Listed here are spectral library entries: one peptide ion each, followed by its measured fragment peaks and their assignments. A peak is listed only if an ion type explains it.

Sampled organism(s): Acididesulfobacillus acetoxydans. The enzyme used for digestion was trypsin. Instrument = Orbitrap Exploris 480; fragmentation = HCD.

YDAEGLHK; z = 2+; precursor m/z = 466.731
(110.072, 555) (immonium H);
(129.103, 466) (y1-H2O);
(136.076, 999) (immonium Y);
(147.114, 84) (y1);
(251.104, 166) (a2);
(279.099, 228) (b2);
(284.173, 139) (y2);
(454.278, 108) (y4);
(583.322, 72) (y5);
(654.358, 388) (y6);
(751.378, 65) (y7-H2O);
(769.388, 384) (y7)
Probability: 0.99

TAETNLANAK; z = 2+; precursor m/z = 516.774
(102.056, 91) (immonium E);
(129.103, 119) (y1-H2O);
(145.098, 999) (a2);
(147.113, 66) (y1);
(155.083, 34) (b2-H2O);
(173.093, 703) (b2);
(201.088, 67) (int AE);
(216.099, 28) (int TN);
(218.152, 53) (y2);
(284.127, 31) (b3-H2O);
(302.136, 99) (b3);
(315.169, 51) (y3-NH3);
(327.133, 53) (int ETN-H2O);
(332.194, 190) (y3);
(345.142, 30) (int ETN);
(403.234, 321) (y4);
(413.215, 31) (int NLAN);
(457.244, 48) (y9-H2O 2+);
(613.334, 48) (y6-NH3);
(630.361, 251) (y6);
(731.408, 539) (y7);
(842.443, 164) (y8-H2O);
(843.432, 84) (y8-NH3);
(860.452, 684) (y8);
(931.492, 121) (y9)
Probability: 0.99

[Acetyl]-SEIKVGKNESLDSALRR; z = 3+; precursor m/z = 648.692
(102.056, 66) (a1);
(130.051, 75) (b1);
(175.120, 127) (y1);
(241.083, 260) (b2-H2O);
(242.187, 67) (int IK);
(259.094, 130) (b2);
(301.692, 265) (y5 2+);
(344.182, 79) (a3);
(372.179, 134) (b3);
(459.264, 69) (y8 2+);
(524.969, 230) (y14 3+);
(562.663, 218) (y15 3+);
(580.806, 76) (y10 2+);
(599.341, 128) (b5);
(602.376, 100) (y5);
(605.678, 43) (y16 3+);
(642.692, 151) (prec-H2O 3+);
(643.021, 315) (prec-NH3 3+);
(644.854, 76) (y11 2+);
(664.854, 41) (y12-NH3 2+);
(673.366, 775) (y12 2+);
(714.388, 41) (y13-NH3 2+);
(714.896, 45) (y13-NH3 2+ isotope);
(722.901, 999) (y13 2+);
(778.440, 59) (y14-NH3 2+);
(786.949, 720) (y14 2+);
(843.491, 148) (y15 2+);
(885.478, 47) (b16 2+);
(885.976, 58) (b16 2+ isotope);
(1342.699, 47) (b12)
Probability: 0.99

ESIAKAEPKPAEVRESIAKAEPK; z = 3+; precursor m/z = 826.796
(129.103, 325) (y1-H2O);
(147.114, 91) (y1);
(226.158, 174) (y2-H2O);
(244.166, 905) (y2);
(312.160, 186) (b3-H2O);
(330.170, 154) (b3);
(401.207, 137) (b4);
(600.343, 205) (b6);
(614.362, 282) (y11 2+);
(717.083, 172) (y20 3+);
(729.382, 192) (b7);
(753.926, 94) (b14 2+);
(818.448, 102) (b15 2+);
(820.801, 521) (prec-H2O 3+);
(821.126, 999) (prec-NH3 3+);
(866.504, 94) (y16-H2O 2+);
(875.502, 702) (y16 2+);
(940.030, 240) (y17 2+);
(940.532, 358) (y17 2+ isotope);
(975.539, 717) (y18 2+);
(1018.061, 113) (b19 2+);
(1039.598, 192) (y19 2+);
(1040.094, 272) (y19 2+ isotope);
(1053.596, 117) (b20 2+);
(1075.106, 168) (y20 2+);
(1109.108, 125) (b21-H2O 2+);
(1109.612, 211) (b21-NH3 2+);
(1118.121, 586) (b21 2+);
(1251.665, 116) (b12);
(1506.856, 104) (b14)
Probability: 0.99